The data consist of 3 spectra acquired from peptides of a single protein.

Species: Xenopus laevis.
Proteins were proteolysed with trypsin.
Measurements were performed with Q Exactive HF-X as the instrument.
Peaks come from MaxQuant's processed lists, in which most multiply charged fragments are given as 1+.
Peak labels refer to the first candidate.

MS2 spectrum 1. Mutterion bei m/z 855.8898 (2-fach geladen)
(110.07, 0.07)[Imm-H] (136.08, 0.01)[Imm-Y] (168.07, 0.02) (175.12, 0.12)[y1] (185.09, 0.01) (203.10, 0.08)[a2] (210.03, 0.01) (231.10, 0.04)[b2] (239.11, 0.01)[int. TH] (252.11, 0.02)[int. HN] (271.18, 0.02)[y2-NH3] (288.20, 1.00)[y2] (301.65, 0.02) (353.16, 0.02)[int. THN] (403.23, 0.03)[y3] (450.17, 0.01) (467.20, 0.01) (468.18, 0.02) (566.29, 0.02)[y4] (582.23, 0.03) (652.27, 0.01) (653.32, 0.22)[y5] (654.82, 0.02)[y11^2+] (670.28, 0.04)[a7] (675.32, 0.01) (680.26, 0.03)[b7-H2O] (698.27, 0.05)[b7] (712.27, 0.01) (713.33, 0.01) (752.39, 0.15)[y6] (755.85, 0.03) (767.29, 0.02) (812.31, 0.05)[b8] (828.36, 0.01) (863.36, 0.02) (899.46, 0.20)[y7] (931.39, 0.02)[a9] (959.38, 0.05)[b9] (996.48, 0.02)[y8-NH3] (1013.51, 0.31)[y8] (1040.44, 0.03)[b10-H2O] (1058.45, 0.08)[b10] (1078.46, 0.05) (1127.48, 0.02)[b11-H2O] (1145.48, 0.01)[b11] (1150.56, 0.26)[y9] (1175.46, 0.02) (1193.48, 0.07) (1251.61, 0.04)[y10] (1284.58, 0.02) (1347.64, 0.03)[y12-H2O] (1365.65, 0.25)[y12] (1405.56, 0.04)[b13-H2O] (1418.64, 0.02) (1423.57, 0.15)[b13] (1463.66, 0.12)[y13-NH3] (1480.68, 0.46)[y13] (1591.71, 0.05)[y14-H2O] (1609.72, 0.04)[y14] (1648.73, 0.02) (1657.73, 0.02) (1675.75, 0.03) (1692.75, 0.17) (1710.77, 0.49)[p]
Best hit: TEN[+0.9840]GGTHNFVSYDIR
How sure: confident

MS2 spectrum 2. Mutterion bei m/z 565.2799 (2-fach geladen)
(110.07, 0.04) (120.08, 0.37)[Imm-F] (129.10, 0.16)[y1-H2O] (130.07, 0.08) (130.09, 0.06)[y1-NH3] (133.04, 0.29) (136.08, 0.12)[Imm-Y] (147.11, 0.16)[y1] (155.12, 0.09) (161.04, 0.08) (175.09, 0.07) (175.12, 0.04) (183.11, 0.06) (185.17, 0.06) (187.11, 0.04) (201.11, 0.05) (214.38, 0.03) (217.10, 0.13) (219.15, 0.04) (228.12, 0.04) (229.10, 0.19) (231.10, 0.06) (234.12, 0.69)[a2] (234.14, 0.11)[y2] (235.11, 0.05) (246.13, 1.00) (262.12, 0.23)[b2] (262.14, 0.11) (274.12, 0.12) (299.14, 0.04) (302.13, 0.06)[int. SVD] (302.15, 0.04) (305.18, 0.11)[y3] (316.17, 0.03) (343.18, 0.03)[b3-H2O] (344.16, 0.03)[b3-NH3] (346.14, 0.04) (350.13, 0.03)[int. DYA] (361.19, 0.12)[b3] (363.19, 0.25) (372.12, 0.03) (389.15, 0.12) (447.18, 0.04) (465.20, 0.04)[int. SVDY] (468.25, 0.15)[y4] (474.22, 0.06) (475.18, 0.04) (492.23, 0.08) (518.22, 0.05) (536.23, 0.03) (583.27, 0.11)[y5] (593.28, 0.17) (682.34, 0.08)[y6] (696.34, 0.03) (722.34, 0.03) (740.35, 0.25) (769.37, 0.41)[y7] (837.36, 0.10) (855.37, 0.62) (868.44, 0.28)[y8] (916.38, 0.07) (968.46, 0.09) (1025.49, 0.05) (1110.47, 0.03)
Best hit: NFVSVDYASK
How sure: confident

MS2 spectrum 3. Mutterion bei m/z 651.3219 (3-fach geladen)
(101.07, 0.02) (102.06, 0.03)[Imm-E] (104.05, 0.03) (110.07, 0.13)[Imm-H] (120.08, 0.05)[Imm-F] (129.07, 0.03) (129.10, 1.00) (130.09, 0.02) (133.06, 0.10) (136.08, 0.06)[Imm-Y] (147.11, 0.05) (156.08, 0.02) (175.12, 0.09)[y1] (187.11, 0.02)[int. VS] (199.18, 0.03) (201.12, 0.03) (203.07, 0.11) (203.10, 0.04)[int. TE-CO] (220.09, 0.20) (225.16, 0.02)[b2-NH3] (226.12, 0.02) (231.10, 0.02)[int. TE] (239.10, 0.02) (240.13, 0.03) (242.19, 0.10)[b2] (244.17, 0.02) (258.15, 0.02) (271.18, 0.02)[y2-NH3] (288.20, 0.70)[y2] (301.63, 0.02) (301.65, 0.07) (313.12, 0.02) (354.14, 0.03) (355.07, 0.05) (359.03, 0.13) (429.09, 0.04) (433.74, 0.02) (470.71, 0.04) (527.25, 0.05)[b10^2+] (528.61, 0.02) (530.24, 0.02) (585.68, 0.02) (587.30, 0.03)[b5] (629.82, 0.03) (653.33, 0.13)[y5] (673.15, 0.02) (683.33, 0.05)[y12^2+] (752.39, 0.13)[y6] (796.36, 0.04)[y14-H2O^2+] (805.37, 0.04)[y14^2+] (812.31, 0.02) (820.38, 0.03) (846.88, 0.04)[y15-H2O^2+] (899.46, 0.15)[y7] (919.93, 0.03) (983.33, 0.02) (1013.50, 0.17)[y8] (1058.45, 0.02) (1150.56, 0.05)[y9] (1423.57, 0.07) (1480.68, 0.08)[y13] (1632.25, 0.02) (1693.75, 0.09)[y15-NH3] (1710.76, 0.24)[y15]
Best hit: IKTEN[+0.9840]GGTHNFVSYDIR
How sure: confident

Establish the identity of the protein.
T-kininogen 1 isoform X1 (kng1.S, A0A8J1KTU5).

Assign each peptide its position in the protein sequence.
IKTENGGTHNFVSYDIR (62-78), TENGGTHNFVSYDIR (64-78), NFVSVDYASK (291-300).

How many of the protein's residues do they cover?
Of the 633 residues in the protein, the peptides cover 27, or 4%.